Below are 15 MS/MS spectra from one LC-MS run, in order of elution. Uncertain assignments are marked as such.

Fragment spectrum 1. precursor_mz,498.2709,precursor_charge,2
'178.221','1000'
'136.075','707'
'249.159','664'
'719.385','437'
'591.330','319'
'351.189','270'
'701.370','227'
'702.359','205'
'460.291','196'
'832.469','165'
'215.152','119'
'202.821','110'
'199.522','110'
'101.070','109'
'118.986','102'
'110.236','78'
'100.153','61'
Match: YLQMKAK[+114.0429] 55%; alternatively YLQMK[+114.0429]AK 45%
From protein: Cytosolic acyl coenzyme A thioester hydrolase (ACOT7, O00154)
Precursor neutral mass: 994.527 Da
Ions assigned (top candidate):
| m/z | ion |
|---|---|
| 101.070 | Q immonium |
| 136.075 | Y immonium |
| 249.159 | a2 |
| 460.291 | y3 |
| 591.330 | y4 |
| 702.359 | y5-NH3 |
| 719.385 | y5 |
| 832.469 | y6 |

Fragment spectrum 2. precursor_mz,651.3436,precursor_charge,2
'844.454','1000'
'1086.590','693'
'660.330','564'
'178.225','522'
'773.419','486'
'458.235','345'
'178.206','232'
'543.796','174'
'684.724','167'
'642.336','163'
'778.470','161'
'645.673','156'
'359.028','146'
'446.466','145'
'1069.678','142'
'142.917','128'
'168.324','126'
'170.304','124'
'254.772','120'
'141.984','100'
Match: SQK[+114.0429]AIQDEIR 90%
Modifications: a diglycine remnant of ubiquitin on K3
From protein: Mitotic spindle assembly checkpoint protein MAD2A (MAD2L1, Q13257)
Precursor neutral mass: 1300.673 Da
Stretches of unproven order: S1-Q2, Q6-R10
Ions assigned:
| m/z | ion |
|---|---|
| 458.235 | b3 |
| 543.796 | y8++ |
| 642.336 | precursor-H2O++ |
| 660.330 | y5 |
| 773.419 | y6 |
| 844.454 | y7 |
| 1086.590 | y8 |

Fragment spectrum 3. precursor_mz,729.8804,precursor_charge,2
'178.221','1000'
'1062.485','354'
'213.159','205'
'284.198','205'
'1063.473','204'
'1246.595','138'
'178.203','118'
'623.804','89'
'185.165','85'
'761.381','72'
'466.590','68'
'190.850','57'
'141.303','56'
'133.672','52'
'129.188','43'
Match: VLAIGDEK[+114.0429]DQTR 90%
Modifications: a diglycine remnant of ubiquitin on K8
From protein: General transcription factor 3C polypeptide 1 (GTF3C1, Q12789)
Precursor neutral mass: 1457.746 Da
Stretches of unproven order: V1-L2, G5-E7, K8-R12
Ions assigned:
| m/z | ion |
|---|---|
| 185.165 | a2 |
| 213.159 | b2 |
| 284.198 | b3 |
| 623.804 | y10++ |
| 761.381 | y5 |
| 1062.485 | y8 |
| 1246.595 | y10 |

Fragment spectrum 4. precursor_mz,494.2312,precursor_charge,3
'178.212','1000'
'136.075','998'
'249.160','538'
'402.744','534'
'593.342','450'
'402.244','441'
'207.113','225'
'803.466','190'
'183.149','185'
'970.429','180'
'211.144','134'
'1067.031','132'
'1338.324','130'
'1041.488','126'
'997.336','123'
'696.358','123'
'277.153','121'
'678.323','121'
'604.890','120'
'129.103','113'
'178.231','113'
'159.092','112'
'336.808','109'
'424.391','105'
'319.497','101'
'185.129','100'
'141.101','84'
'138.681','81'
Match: YLYAYEC[+57.0215]EK[+114.0429]K 85%
Modifications: carbamidomethylation on C7 and a diglycine remnant of ubiquitin on K9
From protein: AT-rich interactive domain-containing protein 3B (ARID3B, Q8IVW6)
Precursor neutral mass: 1479.672 Da
Stretches of unproven order: Y1-L2, Y3-A4, Y5-E6, C7-K10
Ions assigned:
| m/z | ion |
|---|---|
| 129.103 | y1-H2O |
| 136.075 | Y immonium |
| 249.160 | a2 |
| 277.153 | b2 |
| 678.323 | y4 |
| 970.429 | y6 |

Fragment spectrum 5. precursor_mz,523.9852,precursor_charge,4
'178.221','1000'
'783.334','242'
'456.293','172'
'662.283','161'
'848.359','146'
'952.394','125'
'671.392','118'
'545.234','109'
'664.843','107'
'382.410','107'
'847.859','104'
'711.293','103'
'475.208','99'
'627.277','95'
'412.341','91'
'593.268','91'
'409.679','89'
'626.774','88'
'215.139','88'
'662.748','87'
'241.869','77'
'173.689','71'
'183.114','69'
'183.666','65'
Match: GDLLEGANAYHC[+57.0215]EK[+114.0429]C[+57.0215]NK 85%; alternatively GDLLEGANAYHC[+57.0215]EKC[+57.0215]NK[+114.0429] 5%
Modifications: carbamidomethylation on C12, a diglycine remnant of ubiquitin on K14 and carbamidomethylation on C15
From protein: Ubiquitin carboxyl-terminal hydrolase 9X (USP9X, Q93008)
Precursor neutral mass: 2091.912 Da
Stretches of unproven order: G1-L4, G6-N8, C12-K17
Ions assigned (top candidate):
| m/z | ion |
|---|---|
| 545.234 | y7++ |
| 626.774 | y8++ |
| 627.277 | y8++ M+1 |
| 662.283 | y9++ |
| 783.334 | y12++ |
| 847.859 | y13++ |
| 848.359 | y13++ M+1 |
| 952.394 | y6 |

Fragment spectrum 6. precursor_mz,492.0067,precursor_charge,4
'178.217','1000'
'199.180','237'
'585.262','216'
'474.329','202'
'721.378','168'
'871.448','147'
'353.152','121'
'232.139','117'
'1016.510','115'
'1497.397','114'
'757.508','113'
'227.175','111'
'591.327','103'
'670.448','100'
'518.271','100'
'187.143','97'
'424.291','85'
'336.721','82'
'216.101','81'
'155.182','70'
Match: TNHPDSASEK[+114.0429]NPVTLLK 90%
Modifications: a diglycine remnant of ubiquitin on K10
From protein: Spindle and kinetochore-associated protein 2 (SKA2, Q8WVK7)
Precursor neutral mass: 1963.998 Da
Stretches of unproven order: T1-N2, P4-N11, P12-V13, L15-K17
Ions assigned:
| m/z | ion |
|---|---|
| 187.143 | y3++ |
| 216.101 | b2 |
| 353.152 | b3 |
| 474.329 | y4 |
| 670.448 | y6 |

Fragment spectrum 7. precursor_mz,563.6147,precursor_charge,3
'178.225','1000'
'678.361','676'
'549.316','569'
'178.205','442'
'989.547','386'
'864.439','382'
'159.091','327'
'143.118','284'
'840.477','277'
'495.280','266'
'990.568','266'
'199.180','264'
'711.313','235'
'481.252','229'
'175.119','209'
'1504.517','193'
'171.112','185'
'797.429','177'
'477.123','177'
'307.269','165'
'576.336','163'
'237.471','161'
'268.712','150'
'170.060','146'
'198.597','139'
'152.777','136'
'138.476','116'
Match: WGQK[+114.0429]GGPWEFNLR 90%
Modifications: a diglycine remnant of ubiquitin on K4
From protein: Midasin (MDN1, Q9NU22)
Precursor neutral mass: 1687.822 Da
Stretches of unproven order: W1-G6, F10-L12
Ions assigned:
| m/z | ion |
|---|---|
| 159.091 | W immonium |
| 175.119 | y1 |
| 481.252 | y7++ |
| 549.316 | y4 |
| 678.361 | y5 |
| 711.313 | b6-NH3 |
| 864.439 | y6 |

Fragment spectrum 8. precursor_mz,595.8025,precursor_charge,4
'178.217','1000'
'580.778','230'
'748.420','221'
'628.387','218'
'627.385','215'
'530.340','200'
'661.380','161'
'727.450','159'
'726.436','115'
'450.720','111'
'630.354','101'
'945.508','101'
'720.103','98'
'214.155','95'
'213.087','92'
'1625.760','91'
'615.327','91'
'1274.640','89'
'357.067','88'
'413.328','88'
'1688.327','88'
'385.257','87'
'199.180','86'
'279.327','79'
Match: [+42.0106]-AFPHRPDAPELPDFSMLK[+114.0429]R 60%
Precursor neutral mass: 2379.181 Da
Ions assigned:
| m/z | ion |
|---|---|
| 530.340 | y3 |
| 580.778 | b10++ |
| 661.380 | y4 |
| 748.420 | y5 |

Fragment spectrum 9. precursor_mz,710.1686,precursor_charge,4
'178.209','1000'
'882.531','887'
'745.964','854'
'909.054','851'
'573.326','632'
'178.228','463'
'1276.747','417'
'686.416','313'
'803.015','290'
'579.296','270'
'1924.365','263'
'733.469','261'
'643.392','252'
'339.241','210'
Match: GPNAVQLVK[+114.0429]TTPLKPSPLPVIPDTIK 40%; alternatively GPNAVQLVKTTPLK[+114.0429]PSPLPVIPDTIK 15%
Precursor neutral mass: 2836.645 Da
Ions assigned (top candidate):
| m/z | ion |
|---|---|
| 339.241 | int(PLK) |
| 573.326 | y5 |
| 686.416 | y6 |
| 882.531 | y8 |
| 909.054 | y17++ |
| 1276.747 | y12 |

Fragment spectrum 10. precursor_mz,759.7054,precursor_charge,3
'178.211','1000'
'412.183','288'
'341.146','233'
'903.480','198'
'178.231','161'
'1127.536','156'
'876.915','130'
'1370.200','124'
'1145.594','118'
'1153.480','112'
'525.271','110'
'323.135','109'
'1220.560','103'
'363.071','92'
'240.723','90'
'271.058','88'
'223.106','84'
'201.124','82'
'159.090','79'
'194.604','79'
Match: [-17.0265]-QTQALADQFEDK[+114.0429]TTSVLER 60%
Precursor neutral mass: 2276.094 Da
Ions assigned:
| m/z | ion |
|---|---|
| 323.135 | b3-H2O |
| 341.146 | b3 |
| 412.183 | b4 |
| 525.271 | b5 |
| 876.915 | y14++ |
| 1145.594 | y9-NH3 |

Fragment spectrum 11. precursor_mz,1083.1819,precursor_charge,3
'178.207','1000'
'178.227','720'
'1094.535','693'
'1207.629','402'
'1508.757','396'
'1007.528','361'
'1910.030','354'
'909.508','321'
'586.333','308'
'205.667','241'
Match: QDGK[+114.0429]YFTQGNC[+57.0215]VNLTEALSLYEEQLGR 60%
Precursor neutral mass: 3246.524 Da
Ions assigned:
| m/z | ion |
|---|---|
| 1007.528 | y8 |
| 1094.535 | y9 |
| 1207.629 | y10 |
| 1508.757 | y13 |

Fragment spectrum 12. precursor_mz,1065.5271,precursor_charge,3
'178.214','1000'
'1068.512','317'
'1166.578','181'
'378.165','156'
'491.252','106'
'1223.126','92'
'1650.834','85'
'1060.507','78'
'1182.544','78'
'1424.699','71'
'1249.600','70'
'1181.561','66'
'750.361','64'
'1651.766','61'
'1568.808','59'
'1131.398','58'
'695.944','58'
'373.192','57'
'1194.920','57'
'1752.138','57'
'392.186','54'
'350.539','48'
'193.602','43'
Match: VDYIMQLPVPMDAALNK[+114.0429]EELLEYEEK 90%
Modifications: a diglycine remnant of ubiquitin on K17
From protein: Ubiquitin carboxyl-terminal hydrolase 5 (USP5, P45974)
Precursor neutral mass: 3193.559 Da
Stretches of unproven order: V1-Y3, M5-Q6, P8-V9, P10-A14, L15-K17, E18-K26
Ions assigned:
| m/z | ion |
|---|---|
| 373.192 | int(IMQ) |
| 378.165 | b3 |
| 392.186 | int(DYI) |
| 491.252 | b4 |
| 750.361 | b6 |
| 1068.512 | y17++ |
| 1166.578 | y19++ |
| 1181.561 | y9 |
| 1223.126 | y20++ |
| 1650.834 | y12 |

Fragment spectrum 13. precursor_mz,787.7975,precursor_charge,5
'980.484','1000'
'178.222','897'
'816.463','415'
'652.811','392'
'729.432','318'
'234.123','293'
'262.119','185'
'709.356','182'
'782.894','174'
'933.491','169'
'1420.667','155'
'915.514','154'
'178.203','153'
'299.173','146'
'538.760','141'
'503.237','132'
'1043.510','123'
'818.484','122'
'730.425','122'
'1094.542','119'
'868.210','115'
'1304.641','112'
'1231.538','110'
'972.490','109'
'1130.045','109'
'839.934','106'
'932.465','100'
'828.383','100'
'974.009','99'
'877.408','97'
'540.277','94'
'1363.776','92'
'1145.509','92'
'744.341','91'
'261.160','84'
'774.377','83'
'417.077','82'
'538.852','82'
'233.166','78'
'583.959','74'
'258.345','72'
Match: NFSGKDDIQALDIFLANLPEAK[+114.0429]C[+57.0215]SEEVSPMQLIK 90%
Modifications: a diglycine remnant of ubiquitin on K22 and carbamidomethylation on C23
From protein: E3 ubiquitin-protein ligase RNF213 (RNF213, Q63HN8)
Precursor neutral mass: 3933.951 Da
Stretches of unproven order: N1-F2, S3-I8, L11-D12, L15-L18, P19-K22, C23-V27, P29-K34
Ions assigned:
| m/z | ion |
|---|---|
| 233.166 | int(IF-CO) |
| 234.123 | a2 |
| 261.160 | int(IF) |
| 262.119 | b2 |
| 299.173 | int(LAN) |
| 503.237 | b9++ |
| 538.760 | b10++ |
| 540.277 | int(PEAK[+114.0429]) |
| 652.811 | b12++ |
| 709.356 | b13++ |
| 729.432 | y6 |
| 774.377 | b14-NH3++ |
| 782.894 | b14++ |
| 816.463 | y7 |
| 877.408 | b8 |
| 980.484 | y16++ |
| 1420.667 | y12 |

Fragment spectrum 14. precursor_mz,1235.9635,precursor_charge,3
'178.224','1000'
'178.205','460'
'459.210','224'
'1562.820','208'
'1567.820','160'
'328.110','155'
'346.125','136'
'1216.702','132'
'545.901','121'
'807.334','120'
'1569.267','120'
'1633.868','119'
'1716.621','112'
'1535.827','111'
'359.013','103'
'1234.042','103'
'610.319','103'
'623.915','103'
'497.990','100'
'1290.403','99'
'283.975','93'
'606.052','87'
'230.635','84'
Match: ESEILPEM[+15.9949]ASQFPEEILLASC[+57.0215]VSVWK[+114.0429]TAAVLK 45%; alternatively ESEILPEM[+15.9949]ASQFPEEILLASC[+57.0215]VSVWKTAAVLK[+114.0429] 15%
Precursor neutral mass: 3704.869 Da
Ions assigned (top candidate):
| m/z | ion |
|---|---|
| 328.110 | b3-H2O |
| 346.125 | b3 |
| 459.210 | b4 |
| 1216.702 | y10 |
| 1562.820 | y13 |
| 1567.820 | y27++ |
| 1633.868 | y14 |

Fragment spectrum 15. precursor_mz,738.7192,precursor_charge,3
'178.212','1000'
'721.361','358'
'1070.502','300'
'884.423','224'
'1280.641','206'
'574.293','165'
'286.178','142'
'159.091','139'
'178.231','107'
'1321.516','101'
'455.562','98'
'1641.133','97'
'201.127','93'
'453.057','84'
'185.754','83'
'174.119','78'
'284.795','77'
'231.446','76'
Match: TALMSLFGIPLWYFSQSPR 90%
Modifications: none
From protein: SUN domain-containing protein 1 (SUN1, O94901)
Precursor neutral mass: 2213.136 Da
Stretches of unproven order: T1-L3, M4-I9, P10-L11, S15-R19
Ions assigned:
| m/z | ion |
|---|---|
| 159.091 | W immonium |
| 286.178 | b3 |
| 574.293 | y5 |
| 721.361 | y6 |
| 884.423 | y7 |
| 1070.502 | y8 |
| 1280.641 | y10 |

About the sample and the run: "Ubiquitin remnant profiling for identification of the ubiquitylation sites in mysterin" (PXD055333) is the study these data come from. Sample species: Homo sapiens. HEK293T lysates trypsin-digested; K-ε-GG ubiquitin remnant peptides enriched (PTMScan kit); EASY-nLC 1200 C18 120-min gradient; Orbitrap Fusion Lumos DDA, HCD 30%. Recorded for this sample: strain: HEK293T; material: cells; genotype: mysterin RING finger and RZ finger mutant (H4014N/H4509A) overexpression; extract: K-ε-GG ubiquitin remnant peptide enrichment. Proteolysis: trypsin. Acquisition: HCD on Orbitrap Fusion Lumos.